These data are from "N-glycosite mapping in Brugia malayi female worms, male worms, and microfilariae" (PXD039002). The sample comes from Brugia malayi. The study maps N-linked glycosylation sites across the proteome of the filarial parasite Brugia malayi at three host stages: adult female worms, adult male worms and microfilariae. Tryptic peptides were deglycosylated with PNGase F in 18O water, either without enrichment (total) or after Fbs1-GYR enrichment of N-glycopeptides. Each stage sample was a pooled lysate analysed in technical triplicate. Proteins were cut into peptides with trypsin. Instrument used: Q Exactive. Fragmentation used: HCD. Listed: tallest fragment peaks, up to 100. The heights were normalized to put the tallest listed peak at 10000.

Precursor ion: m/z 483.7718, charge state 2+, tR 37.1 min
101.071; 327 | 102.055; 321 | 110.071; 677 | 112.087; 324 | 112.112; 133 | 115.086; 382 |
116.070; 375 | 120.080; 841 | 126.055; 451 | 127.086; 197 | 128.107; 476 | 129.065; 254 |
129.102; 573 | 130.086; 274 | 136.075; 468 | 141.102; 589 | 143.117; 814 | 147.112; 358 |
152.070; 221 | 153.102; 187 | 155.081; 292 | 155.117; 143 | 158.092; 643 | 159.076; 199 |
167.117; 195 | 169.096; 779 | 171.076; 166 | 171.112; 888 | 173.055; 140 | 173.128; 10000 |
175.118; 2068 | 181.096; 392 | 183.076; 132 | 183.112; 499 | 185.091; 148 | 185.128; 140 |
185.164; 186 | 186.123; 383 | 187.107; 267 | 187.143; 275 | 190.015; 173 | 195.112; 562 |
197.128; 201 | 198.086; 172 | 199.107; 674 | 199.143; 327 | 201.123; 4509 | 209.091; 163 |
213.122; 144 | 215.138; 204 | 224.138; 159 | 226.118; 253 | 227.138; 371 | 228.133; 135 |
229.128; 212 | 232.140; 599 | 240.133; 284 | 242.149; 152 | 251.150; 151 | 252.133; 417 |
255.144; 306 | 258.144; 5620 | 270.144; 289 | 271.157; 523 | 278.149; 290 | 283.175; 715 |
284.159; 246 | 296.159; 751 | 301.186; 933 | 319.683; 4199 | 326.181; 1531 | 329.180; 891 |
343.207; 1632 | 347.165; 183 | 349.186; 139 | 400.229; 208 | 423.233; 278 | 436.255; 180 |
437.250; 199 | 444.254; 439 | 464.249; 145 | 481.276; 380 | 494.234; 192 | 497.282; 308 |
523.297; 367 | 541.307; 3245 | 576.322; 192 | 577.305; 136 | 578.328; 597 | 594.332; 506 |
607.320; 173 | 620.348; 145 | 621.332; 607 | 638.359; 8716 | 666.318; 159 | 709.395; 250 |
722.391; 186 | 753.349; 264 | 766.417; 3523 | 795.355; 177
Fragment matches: y1 +R at 175.118; y3 +PA at 343.207; y4 +T at 444.254; y5 +P at 541.307; y5^2+ at 271.157; y6 +P at 638.359; y6^2+ at 319.683; y7 +A at 709.395; y8 +G at 766.417; b2 +SL at 201.123; b3 +G at 258.144; b4 +A at 329.180; y1-17 at 158.092; y2-17 at 229.128; y3-17 at 326.181; y6-18 at 620.348; y6-17 at 621.332; b2-18 at 183.112; b3-18 at 240.133; a2 at 173.128; a4 at 301.186; int. GA-28 at 101.071; int. GA at 129.065; int. AP-28 at 141.102; int. LG-28 at 143.117; int. PP-28 at 167.117; int. AP at 169.096; int. LG at 171.112; int. PT-18 at 181.096; int. PP at 195.112; int. PT at 199.107; int. GAP at 226.118; int. LGA at 242.149; int. TPA-18 at 252.133; int. TPA at 270.144; int. PPT-18 at 278.149; int. PPT at 296.159; int. PPTPA at 464.249; imm. R-17 at 112.087
Match: SLGAPPTPAR (high, 99%)
Modifications: none | Formula: C42H71N13O13 | Mass error: -0.4 ppm | Explained intensity: 77% | Bond coverage: 7 of 9 | From protein: BMA-DLG-1 (Bma-dlg-1, A0A0I9N4K6) | Residues whose order the peaks leave open: S1-L2, P8-A9